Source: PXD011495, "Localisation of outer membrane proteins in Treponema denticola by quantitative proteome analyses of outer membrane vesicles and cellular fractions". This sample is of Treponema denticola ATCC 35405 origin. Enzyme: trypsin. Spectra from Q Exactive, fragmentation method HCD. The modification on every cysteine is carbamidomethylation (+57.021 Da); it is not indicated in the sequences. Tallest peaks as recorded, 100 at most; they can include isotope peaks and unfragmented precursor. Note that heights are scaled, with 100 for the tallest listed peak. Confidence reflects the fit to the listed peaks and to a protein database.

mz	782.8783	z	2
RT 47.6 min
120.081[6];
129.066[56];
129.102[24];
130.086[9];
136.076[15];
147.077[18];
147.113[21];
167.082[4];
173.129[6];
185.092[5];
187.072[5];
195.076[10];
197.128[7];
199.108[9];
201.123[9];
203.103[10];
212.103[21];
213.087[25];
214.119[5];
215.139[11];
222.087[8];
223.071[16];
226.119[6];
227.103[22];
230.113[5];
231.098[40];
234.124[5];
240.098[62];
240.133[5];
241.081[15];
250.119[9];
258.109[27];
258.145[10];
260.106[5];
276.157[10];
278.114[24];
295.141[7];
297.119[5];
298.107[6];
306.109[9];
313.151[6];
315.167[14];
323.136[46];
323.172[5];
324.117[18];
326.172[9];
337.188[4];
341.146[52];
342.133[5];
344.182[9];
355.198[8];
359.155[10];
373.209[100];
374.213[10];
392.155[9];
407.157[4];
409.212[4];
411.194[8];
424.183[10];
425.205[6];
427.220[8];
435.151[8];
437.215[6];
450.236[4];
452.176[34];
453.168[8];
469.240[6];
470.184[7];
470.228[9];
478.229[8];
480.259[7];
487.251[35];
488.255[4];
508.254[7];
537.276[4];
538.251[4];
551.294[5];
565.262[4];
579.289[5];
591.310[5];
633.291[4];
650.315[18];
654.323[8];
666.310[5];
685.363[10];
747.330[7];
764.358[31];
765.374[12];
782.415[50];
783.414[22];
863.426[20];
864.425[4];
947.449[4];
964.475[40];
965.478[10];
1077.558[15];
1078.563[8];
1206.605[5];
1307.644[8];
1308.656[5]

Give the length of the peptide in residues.
13 amino acid residues.

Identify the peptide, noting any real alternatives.
EQTEITVNYNPEK
Match confidence: very high, 99%

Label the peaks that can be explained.
- 147.11: y1
- 276.16: y2
- 373.21: y3
- 487.25: y4
- 650.32: y5
- 764.36: y6
- 863.43: y7
- 964.48: y8
- 1077.56: y9
- 1206.61: y10
- 1307.64: y11
- 654.32: y11++
- 258.11: b2
- 359.16: b3
- 129.10: y1-H2O
- 130.09: y1-NH3
- 258.15: y2-H2O
- 355.20: y3-H2O
- 469.24: y4-H2O
- 470.23: y4-NH3
- 633.29: y5-NH3
- 747.33: y6-NH3
- 947.45: y8-NH3
- 240.10: b2-H2O
- 241.08: b2-NH3
- 341.15: b3-H2O
- 342.13: b3-NH3
- 470.18: b4-H2O
- 230.11: a2
- 173.13: internal TV-CO
- 197.13: internal IT-H2O
- 199.11: internal PE-CO
- 201.12: internal TV
- 203.10: internal TE-CO
- 212.10: internal NP
- 213.09: internal TE-H2O
- 214.12: internal VN
- 215.14: internal IT
- 227.10: internal PE
- 231.10: internal TE
- 250.12: internal NY-CO
- 278.11: internal NY
- 315.17: internal TVN
- 326.17: internal TEI-H2O
- 344.18: internal TEI
- 392.16: internal NYN
- 478.23: internal TVNY
- 136.08: immonium Y
- 374.21: y3 13C
- 488.26: y4 13C
- 864.43: y7 13C
- 965.48: y8 13C
- 1078.56: y9 13C
- 1308.66: y11 13C

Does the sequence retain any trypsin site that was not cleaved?
Missed cleavages: none.

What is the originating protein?
Probable cytosol aminopeptidase (pepA, Q73QZ3), residues 127 to 139.